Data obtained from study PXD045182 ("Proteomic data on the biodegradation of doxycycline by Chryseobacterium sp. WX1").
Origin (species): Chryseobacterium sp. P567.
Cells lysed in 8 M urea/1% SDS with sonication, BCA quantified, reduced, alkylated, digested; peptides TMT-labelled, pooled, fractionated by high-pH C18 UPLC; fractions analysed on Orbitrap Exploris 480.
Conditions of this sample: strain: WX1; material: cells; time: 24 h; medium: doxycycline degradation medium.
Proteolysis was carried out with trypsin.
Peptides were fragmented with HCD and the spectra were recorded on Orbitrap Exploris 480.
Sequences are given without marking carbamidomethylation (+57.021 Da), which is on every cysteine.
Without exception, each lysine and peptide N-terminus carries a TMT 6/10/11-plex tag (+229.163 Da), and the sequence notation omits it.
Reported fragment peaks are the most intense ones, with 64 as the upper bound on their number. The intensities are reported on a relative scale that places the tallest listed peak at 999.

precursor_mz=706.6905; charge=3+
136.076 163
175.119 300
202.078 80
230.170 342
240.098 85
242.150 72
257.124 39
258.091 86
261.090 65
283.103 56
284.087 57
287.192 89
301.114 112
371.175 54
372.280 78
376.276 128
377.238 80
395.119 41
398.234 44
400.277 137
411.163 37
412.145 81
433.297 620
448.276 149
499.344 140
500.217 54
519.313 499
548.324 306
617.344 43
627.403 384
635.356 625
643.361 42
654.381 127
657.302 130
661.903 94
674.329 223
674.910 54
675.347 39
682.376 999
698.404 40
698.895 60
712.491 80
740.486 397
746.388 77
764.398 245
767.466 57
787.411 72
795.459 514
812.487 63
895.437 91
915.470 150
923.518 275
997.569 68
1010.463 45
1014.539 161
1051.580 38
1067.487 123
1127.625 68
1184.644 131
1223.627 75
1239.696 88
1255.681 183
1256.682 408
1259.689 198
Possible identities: {"FAAYLQQGDMESN[Deamidated]GK": "99%"}
PTMs: deamidation on N13
Molecular formula: C87[13C]8H146N20[15N]2O30S
Explained intensity: 56%
Backbone bonds with an ion: 14 of 14
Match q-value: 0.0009
Protein: Glucose-6-phosphate isomerase (pgi, A0AAD1DVF8)
Observed mass: 2117.050 Da
Order not shown by the fragments: none
What each peak is:
136.076 163 Imm-Y
175.119 300 ?
202.078 80 ?
230.170 342 tag ion
240.098 85 ?
242.150 72 internal LQ
257.124 39 internal QQ
258.091 86 ?
261.090 65 internal ME
283.103 56 ?
284.087 57 ?
287.192 89 ?
301.114 112 internal QGD
371.175 54 ?
372.280 78 ?
376.276 128 y1
377.238 80 b1
395.119 41 ?
398.234 44 ?
400.277 137 ?
411.163 37 ?
412.145 81 ?
433.297 620 y2
448.276 149 b2
499.344 140 ?
500.217 54 ?
519.313 499 b3
548.324 306 y3
617.344 43 y4-H2O
627.403 384 ?
635.356 625 y4
643.361 42 ?
654.381 127 a4
657.302 130 ?
661.903 94 ?
674.329 223 ?
674.910 54 ?
675.347 39 ?
682.376 999 b4
698.404 40 ?
698.895 60 ?
712.491 80 ?
740.486 397 ?
746.388 77 y5-H2O
764.398 245 y5
767.466 57 a5
787.411 72 ?
795.459 514 b5
812.487 63 ?
895.437 91 y6
915.470 150 ?
923.518 275 b6
997.569 68 ?
1010.463 45 y7
1014.539 161 ?
1051.580 38 b7
1067.487 123 y8
1127.625 68 ?
1184.644 131 ?
1223.627 75 b9
1239.696 88 ?
1255.681 183 ?
1256.682 408 ?
1259.689 198 ?